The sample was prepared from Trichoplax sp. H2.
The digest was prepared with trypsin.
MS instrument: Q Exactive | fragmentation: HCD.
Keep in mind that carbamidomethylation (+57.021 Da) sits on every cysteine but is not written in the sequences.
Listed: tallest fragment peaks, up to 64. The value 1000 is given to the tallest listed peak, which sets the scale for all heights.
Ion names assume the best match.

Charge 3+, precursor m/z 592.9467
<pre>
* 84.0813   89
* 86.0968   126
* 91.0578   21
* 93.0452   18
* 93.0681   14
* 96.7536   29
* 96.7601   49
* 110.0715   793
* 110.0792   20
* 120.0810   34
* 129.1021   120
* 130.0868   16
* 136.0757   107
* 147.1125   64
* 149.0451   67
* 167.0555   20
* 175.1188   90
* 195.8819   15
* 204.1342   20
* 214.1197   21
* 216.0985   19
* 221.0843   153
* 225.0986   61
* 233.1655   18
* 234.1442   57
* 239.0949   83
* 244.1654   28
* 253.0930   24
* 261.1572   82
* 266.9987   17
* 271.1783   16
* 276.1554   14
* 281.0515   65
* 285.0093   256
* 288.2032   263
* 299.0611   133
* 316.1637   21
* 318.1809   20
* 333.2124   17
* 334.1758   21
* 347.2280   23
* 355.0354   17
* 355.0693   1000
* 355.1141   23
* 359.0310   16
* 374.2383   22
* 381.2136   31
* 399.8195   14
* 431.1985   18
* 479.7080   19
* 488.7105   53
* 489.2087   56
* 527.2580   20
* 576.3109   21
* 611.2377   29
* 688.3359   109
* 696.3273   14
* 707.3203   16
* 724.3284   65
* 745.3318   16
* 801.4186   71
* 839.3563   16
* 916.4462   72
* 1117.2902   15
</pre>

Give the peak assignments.
y1 +R 175.12, y2 +L 288.20, y5^2 +NND 316.16, y6 +G 688.34, y7 +I 801.42, y8 +D 916.45, y9^2 +H 527.26, b2 +HS 225.10, b5 +QEE 611.24, b6 +I 724.33, b7^2 +H 431.20, b8^2 +D 488.71, b13^2 745.33, y2-17 271.18, b8-18^2 479.71, a6 696.33, L/I immonium 86.10, H immonium 110.07, b8^2 13C 489.21

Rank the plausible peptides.
HSQEEIHDIGNNDLR
ID confidence: very strong

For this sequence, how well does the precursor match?
-0.2 ppm, based on a calculated m/z of 592.9468.

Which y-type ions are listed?
y1, y2, y5, y6, y7, y8 and y9.

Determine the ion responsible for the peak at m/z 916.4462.
The peak at m/z 916.4462 is assigned to y8, which represents the last 8 residues (DIGNNDLR), charge 1+.